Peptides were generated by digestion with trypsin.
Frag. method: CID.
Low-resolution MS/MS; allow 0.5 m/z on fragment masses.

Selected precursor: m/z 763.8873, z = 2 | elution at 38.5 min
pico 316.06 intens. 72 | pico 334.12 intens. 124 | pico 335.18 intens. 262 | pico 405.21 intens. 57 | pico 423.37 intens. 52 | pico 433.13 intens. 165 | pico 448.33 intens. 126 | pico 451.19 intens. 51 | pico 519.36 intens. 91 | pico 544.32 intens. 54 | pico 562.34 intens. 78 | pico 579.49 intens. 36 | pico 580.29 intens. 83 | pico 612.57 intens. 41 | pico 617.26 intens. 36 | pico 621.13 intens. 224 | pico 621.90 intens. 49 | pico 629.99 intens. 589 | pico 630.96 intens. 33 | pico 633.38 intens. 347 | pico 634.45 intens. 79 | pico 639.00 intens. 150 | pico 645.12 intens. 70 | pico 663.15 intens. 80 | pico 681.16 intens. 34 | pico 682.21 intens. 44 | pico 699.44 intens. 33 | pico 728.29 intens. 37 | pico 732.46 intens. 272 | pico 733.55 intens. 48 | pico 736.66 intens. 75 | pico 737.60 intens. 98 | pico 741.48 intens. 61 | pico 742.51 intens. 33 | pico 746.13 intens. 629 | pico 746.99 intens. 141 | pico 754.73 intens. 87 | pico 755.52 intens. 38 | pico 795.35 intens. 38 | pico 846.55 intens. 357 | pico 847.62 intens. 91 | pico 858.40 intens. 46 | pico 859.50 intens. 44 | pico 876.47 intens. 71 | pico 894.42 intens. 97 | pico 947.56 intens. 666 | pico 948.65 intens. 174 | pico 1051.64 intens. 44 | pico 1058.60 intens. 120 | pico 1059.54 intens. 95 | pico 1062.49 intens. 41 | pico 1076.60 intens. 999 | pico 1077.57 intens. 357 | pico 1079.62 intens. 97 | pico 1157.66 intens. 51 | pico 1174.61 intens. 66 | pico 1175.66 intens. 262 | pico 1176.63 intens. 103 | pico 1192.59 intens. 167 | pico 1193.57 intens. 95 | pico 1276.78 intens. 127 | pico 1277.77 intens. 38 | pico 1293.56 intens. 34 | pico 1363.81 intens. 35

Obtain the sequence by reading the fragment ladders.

The neutral mass calculated from the precursor m/z 763.8873 and charge 2+ is 1525.760 Da.

y ladder from the C-terminus, baseline water + proton = 19.018:
y 335.18: +316.16 = a stretch that the mass alone does not identify
y 448.33: +113.15 = L/I
y 519.36: +71.03 = A
y 633.38: +114.02 = N
y 732.46: +99.08 = V
y 846.55: +114.09 = N
y 947.56: +101.01 = T
y 1076.60: +129.04 = E
y 1175.66: +99.06 = V
y 1276.78: +101.12 = T
From the last y ion to the whole peptide (MH+): 249.99 = a gap that fits C + F, or C + M(+15.99), or H + L/I, or S + Y (order open)

b ladder (N-terminus first), start = proton (1.007):
b 451.19: +450.18 = a stretch that the mass alone does not identify
b 580.29: +129.10 = E
b 795.35: +215.06 = a gap that fits K/Q + S, or N + T (order open)
b 894.42: +99.07 = V
b 1079.62: +185.20 = a gap that fits A + N, or G + K/Q (order open)
b 1192.59: +112.97 = L/I
b 1293.56: +100.97 = T
From the final b ion to the whole peptide (MH+ minus water): 215.20 = a gap that fits K/Q + S, or N + T (order open)

Reading, N- to C-terminus: [249.99 Da]TVETNVNALT[215.20 Da] (unresolved stretches are given as masses). I and L are not distinguished.

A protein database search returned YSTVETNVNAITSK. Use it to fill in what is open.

The gap of 249.99 is YS, calculated 250.095.
The gap of 215.20 is SK, calculated 215.127.
The peptide's calculated mass is 1525.762 Da.

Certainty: 0.99
Fragment annotation: 335.18: y3, 448.33: y4, 519.36: y5, 633.38: y6, 732.46: y7, 846.55: y8, 947.56: y9, 1076.60: y10, 1175.66: y11, 1276.78: y12, 639.00: y12^2, 451.19: b4, 580.29: b5, 795.35: b7, 894.42: b8, 1079.62: b10, 1192.59: b11, 1293.56: b12, 1058.60: y10-18, 1157.66: y11-18, 629.99: y12-18^2, 334.12: b3-18, 433.13: b4-18, 562.34: b5-18, 876.47: b8-18, 1062.49: b10-17, 1174.61: b11-18, 423.37: a4, 1051.64: a10, 754.73: parent-18^2, 634.45: y6 isotope, 733.55: y7 isotope, 847.62: y8 isotope, 948.65: y9 isotope, 1077.57: y10 isotope, 1176.63: y11 isotope, 1193.57: b11 isotope, 1277.77: y12 isotope